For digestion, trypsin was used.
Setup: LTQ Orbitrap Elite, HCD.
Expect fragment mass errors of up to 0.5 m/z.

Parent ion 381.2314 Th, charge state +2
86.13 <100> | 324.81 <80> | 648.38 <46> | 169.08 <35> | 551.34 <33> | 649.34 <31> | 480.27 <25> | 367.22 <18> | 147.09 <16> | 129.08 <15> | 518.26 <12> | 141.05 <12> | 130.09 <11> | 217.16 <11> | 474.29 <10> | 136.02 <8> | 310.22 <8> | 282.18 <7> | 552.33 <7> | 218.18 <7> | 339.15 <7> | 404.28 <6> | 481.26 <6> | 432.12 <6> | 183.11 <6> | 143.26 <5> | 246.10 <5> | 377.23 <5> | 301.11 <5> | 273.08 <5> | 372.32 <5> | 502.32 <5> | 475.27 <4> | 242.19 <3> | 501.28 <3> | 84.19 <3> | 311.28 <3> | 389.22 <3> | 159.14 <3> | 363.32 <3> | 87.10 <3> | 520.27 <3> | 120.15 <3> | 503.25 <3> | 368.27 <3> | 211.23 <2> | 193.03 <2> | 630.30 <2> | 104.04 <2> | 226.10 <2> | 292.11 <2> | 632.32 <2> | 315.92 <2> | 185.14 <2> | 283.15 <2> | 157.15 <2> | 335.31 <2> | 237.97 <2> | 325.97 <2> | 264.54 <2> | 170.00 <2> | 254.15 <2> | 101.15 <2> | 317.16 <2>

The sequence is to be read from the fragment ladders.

The precursor, m/z 381.2314 with charge state 2+, has neutral mass 760.448 Da.

Starting from water plus a proton (19.018), the y series reads from the C-terminus:
y1 147.09: +128.07 = K/Q
y2 310.22: +163.13 = Y
y3 367.22: +57.00 = G
y4 480.27: +113.05 = L/I
y5 551.34: +71.07 = A
y6 648.38: +97.04 = P
From the last y ion up to MH+: 113.08 = L/I

b series, N-terminal end first, starting from the mass of a proton (1.007):
b2 211.23: +210.22 = a gap that fits L/I + P (order open)
b3 282.18: +70.95 = A

Answer: the peptide is IPALGYK, with calculated mass 760.448 Da. Caveat: nothing in these steps tells L from I or K from Q.

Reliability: 99%
Peak labels: y1-18 at 129.08, immonium Y at 136.02, y1 at 147.09, a2 at 183.11, b2 at 211.23, b3 at 282.18, y2 at 310.22, y6(2+) at 324.81, y3 at 367.22, y3 iso1 at 368.27, b4-18 at 377.23, y4 at 480.27, y4 iso1 at 481.26, y5 at 551.34, y5 iso1 at 552.33, y6 at 648.38